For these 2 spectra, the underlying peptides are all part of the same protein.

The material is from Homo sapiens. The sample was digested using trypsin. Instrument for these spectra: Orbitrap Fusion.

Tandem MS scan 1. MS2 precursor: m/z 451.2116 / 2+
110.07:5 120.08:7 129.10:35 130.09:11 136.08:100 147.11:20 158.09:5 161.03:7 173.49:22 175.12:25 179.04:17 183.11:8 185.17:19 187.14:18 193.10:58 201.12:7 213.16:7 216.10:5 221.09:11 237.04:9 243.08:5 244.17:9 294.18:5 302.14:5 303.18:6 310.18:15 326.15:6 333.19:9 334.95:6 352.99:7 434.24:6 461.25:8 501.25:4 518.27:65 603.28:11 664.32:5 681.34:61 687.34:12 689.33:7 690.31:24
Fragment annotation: y1 +R 175.12, y3 +SA 333.19, y4 +Q 461.25, y5 +G 518.27, y6 +Y 681.34, b2 +GY 221.09, y1-NH3 158.09, y5-NH3 501.25, a2 193.10, internal QS 216.10, imm. Y 136.08
Top candidate: GYYGQSAR - 0.99

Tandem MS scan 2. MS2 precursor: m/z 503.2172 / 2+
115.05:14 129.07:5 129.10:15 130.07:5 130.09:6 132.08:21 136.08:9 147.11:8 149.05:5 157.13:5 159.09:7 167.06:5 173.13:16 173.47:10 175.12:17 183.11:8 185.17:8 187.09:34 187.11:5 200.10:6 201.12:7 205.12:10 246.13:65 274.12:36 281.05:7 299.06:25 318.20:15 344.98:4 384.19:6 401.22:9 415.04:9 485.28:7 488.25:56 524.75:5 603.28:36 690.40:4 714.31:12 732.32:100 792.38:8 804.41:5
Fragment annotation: y1 +R 175.12, y3 +PE 401.22, y4 +S 488.25, y5 +D 603.28, y6 +E 732.32, b2 +SW 274.12, y3-NH3 384.19, y6-H2O 714.31, a2 246.13, imm. W 159.09
Top candidate: SWEDSPER - 0.99

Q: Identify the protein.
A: Tight junction protein 2 (TJP2, Q9UDY2).

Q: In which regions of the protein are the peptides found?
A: SWEDSPER (170-177), GYYGQSAR (1177-1184).

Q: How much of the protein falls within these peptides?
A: Out of 1190 residues, 16; that is 1%.